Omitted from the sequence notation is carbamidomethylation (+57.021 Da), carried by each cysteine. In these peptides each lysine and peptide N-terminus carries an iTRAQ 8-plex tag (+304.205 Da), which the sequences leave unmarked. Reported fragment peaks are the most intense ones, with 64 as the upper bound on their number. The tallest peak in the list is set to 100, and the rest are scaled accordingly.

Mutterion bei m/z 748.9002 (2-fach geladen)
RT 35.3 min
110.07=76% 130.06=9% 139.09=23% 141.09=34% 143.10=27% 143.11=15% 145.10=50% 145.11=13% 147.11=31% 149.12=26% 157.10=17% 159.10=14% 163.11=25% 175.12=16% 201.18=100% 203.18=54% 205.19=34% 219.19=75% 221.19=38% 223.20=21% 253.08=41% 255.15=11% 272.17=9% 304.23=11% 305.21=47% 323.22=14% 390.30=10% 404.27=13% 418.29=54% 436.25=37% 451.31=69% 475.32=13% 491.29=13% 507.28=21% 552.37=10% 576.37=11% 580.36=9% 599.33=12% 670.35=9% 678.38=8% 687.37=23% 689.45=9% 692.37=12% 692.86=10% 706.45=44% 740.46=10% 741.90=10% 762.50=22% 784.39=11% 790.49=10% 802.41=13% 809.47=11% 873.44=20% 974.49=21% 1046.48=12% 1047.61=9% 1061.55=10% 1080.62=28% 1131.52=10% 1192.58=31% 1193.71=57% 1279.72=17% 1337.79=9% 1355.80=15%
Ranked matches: {"MAYNFDK": "65%"}
Observed mass: 1495.786 Da
Fragment ions:
110.07=76%[unknown] 130.06=9%[unknown] 139.09=23%[unknown] 141.09=34%[unknown] 143.10=27%[unknown] 143.11=15%[unknown] 145.10=50%[unknown] 145.11=13%[unknown] 147.11=31%[unknown] 149.12=26%[unknown] 157.10=17%[unknown] 159.10=14%[unknown] 163.11=25%[unknown] 175.12=16%[unknown] 201.18=100%[unknown] 203.18=54%[unknown] 205.19=34%[unknown] 219.19=75%[unknown] 221.19=38%[unknown] 223.20=21%[unknown] 253.08=41%[unknown] 255.15=11%[unknown] 272.17=9%[unknown] 304.23=11%[unknown] 305.21=47%[intact tag] 323.22=14%[unknown] 390.30=10%[unknown] 404.27=13%[unknown] 418.29=54%[unknown] 436.25=37%[b1] 451.31=69%[y1] 475.32=13%[unknown] 491.29=13%[unknown] 507.28=21%[b2] 552.37=10%[unknown] 576.37=11%[unknown] 580.36=9%[unknown] 599.33=12%[unknown] 670.35=9%[b3] 678.38=8%[unknown] 687.37=23%[unknown] 689.45=9%[unknown] 692.37=12%[unknown] 692.86=10%[unknown] 706.45=44%[unknown] 740.46=10%[unknown] 741.90=10%[unknown] 762.50=22%[unknown] 784.39=11%[b4] 790.49=10%[unknown] 802.41=13%[unknown] 809.47=11%[unknown] 873.44=20%[unknown] 974.49=21%[unknown] 1046.48=12%[b6] 1047.61=9%[unknown] 1061.55=10%[y6] 1080.62=28%[unknown] 1131.52=10%[unknown] 1192.58=31%[unknown] 1193.71=57%[unknown] 1279.72=17%[unknown] 1337.79=9%[unknown] 1355.80=15%[unknown]

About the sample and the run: The sample was taken from Penaeus vannamei. Experimental condition: material: hepatopancreas; treatment: white spot syndrome virus infection; time: 12 h post infection. Proteins were proteolysed with trypsin. The data come from Q Exactive HF.